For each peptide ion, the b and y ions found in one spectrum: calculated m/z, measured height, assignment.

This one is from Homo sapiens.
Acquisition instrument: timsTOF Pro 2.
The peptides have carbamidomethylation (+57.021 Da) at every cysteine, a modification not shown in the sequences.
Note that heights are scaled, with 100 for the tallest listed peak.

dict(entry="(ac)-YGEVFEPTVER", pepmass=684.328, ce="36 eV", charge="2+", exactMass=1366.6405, mz=[1105.552, 976.510, 877.441, 730.373, 638.282, 491.214, 392.145, 263.103], int=[47, 29, 45, 100, 38, 51, 74, 37], assignment=["y9", "y8", "y7", "y6", "b5", "b4", "b3", "b2"])

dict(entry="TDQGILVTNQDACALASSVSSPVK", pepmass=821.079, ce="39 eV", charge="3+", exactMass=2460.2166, mz=[1276.657, 1045.589, 974.552, 867.920, 861.468, 790.430, 727.398, 703.398, 616.366, 517.298, 515.246, 431.237, 345.140, 343.234], int=[69, 46, 56, 100, 44, 66, 67, 51, 36, 44, 69, 65, 64, 72], assignment=["y13", "y11", "y10", "y17^2", "y9", "y8", "b7", "y7", "y6", "y5", "b5", "y9^2", "b3", "y3"])

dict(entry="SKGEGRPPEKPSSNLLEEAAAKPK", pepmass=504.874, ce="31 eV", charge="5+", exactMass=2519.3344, mz=[1066.564, 956.541, 938.469, 904.991, 903.971, 856.465, 843.457, 839.450, 782.908, 726.365, 714.414, 712.374, 679.370, 625.828, 615.321, 585.372, 582.312, 514.335, 443.298, 405.217, 244.166], int=[16, 34, 80, 76, 100, 52, 47, 51, 80, 40, 32, 62, 62, 57, 54, 91, 16, 80, 61, 87, 91], assignment=["b10", "y9", "b9", "y17^2", "b17^2", "y16^2", "y8", "b16^2", "b15^2", "b14^2", "y7", "b7", "y13^2", "b12^2", "b6", "y6", "b11^2", "y5", "y4", "b8^2", "y2"])

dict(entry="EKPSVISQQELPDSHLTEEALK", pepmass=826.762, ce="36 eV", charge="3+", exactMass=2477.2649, mz=[1352.706, 1239.658, 1239.622, 1111.071, 1110.045, 1062.545, 1019.029, 997.531, 969.494, 940.510, 912.952, 894.960, 869.473, 869.436, 803.451, 769.888, 741.414, 741.378, 690.367, 654.382, 620.333, 620.314, 571.788, 563.791, 541.298, 514.275, 442.230, 331.234, 258.145], int=[16, 18, 34, 100, 26, 42, 49, 30, 31, 41, 51, 39, 29, 31, 49, 14, 42, 46, 27, 35, 52, 46, 50, 50, 25, 57, 31, 36, 64], assignment=["y12", "b11", "y11", "y20^2", "b20^2", "y19^2", "y18^2", "b9", "y17^2", "y8", "y16^2", "b16^2", "b8", "y15^2", "y7", "b14^2", "b7", "y13^2", "y6", "b6", "b11^2", "y11^2", "y10^2", "b10^2", "b5", "y9^2", "b4", "y3", "b2"])